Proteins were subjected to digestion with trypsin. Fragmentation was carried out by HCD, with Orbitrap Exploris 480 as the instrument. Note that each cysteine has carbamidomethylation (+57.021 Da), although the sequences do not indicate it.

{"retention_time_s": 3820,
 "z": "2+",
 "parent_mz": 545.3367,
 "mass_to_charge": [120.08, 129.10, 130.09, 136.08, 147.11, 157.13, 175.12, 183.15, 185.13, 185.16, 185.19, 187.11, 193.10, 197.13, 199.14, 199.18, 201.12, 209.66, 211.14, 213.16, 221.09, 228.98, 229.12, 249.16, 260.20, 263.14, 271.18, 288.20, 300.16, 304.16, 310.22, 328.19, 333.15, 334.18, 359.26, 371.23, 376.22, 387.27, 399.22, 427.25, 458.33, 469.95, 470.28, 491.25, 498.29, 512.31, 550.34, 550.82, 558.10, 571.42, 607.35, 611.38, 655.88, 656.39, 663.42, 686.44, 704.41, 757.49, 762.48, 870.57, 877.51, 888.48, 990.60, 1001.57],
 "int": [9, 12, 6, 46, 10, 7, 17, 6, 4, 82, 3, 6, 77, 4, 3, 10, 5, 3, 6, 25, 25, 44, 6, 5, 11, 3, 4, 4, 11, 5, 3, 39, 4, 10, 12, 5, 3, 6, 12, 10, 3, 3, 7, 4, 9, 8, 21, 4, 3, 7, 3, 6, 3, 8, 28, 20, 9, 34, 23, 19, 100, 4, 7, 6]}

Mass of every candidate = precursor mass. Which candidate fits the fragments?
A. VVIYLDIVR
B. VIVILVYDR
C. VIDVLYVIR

C
Matching b and y ions: 4 for A, 4 for B and 11 for C.

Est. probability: 99%
Peak annotations: immonium Y = 136.08 | y1 = 175.12 | a2 = 185.16 | ID-CO internal = 201.12 | b2 = 213.16 | ID internal = 229.12 | YV internal = 263.14 | y2-NH3 = 271.18 | y2 = 288.20 | b3 = 328.19 | VLY internal = 376.22 | y3 = 387.27 | b4 = 427.25 | DVLY internal = 491.25 | y4 = 550.34 | y5 = 663.42 | y6 = 762.48 | y7 = 877.51 | y8 = 990.60